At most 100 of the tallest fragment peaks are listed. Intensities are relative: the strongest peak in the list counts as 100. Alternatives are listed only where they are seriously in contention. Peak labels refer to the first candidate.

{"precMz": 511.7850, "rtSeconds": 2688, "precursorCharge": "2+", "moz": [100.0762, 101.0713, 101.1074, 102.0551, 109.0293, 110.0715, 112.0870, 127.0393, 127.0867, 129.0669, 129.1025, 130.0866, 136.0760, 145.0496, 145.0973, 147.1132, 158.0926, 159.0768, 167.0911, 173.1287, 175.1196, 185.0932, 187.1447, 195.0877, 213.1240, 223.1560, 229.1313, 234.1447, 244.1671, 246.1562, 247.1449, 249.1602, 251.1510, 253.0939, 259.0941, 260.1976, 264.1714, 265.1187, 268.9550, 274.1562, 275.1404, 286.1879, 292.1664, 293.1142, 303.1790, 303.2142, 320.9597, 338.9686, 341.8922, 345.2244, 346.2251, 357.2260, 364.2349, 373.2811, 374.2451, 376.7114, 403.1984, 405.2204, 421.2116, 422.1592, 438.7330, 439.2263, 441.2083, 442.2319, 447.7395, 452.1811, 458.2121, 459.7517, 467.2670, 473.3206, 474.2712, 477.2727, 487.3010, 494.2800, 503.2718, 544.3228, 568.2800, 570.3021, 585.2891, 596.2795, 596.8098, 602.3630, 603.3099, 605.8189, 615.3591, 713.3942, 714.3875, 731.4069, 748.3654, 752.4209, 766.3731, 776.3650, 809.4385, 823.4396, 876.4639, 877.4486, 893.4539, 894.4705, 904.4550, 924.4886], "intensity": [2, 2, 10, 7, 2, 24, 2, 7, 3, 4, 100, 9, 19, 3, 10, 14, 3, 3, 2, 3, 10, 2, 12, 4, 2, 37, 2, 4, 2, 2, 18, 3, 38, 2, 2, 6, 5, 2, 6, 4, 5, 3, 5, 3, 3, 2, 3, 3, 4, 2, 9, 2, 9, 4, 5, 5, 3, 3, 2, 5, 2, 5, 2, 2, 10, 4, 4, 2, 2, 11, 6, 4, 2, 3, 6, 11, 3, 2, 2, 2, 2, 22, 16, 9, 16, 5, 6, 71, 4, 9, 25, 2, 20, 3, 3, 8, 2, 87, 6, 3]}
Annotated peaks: 147.11 is y1 +K, 303.21 is y2 +R, 473.32 is y4 +VA, 602.36 is y5 +E, 731.41 is y6 +E, 894.47 is y7 +Y, 447.74 is y7++, 292.17 is b2 +KY, 421.21 is b3 +E, 876.46 is b7, 438.73 is b7++, 129.10 is y1-H2O, 130.09 is y1-NH3, 286.19 is y2-NH3, 357.23 is y3-NH3, 713.39 is y6-H2O, 877.45 is y7-NH3, 439.23 is y7-NH3++, 274.16 is b2-H2O, 275.14 is b2-NH3, 403.20 is b3-H2O, 101.11 is a1, 264.17 is a2, 503.27 is prec-NH3++, 422.16 is int(YEE), 102.06 is imm E, 112.09 is imm R-NH3, 136.08 is imm Y
Interpretation: KYEEVARK
Chance of being right: 0.99
Mods: none | Formula: C45H75N13O14 | Calculated monoisotopic mass: 1021.5556 Da | Precursor error: -0.2 ppm | Explained intensity: 49% | Bonds covered: 6 of 7 | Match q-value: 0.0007 | Residues whose order the peaks leave open: V5-A6

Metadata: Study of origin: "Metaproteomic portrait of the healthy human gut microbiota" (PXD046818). Sample conditions: organism: human gut metagenome; material: feces; clinical group: healthy. Enzyme used for proteolysis: trypsin. Mass spectrometer: orbitrap. Fragmentation method: HCD.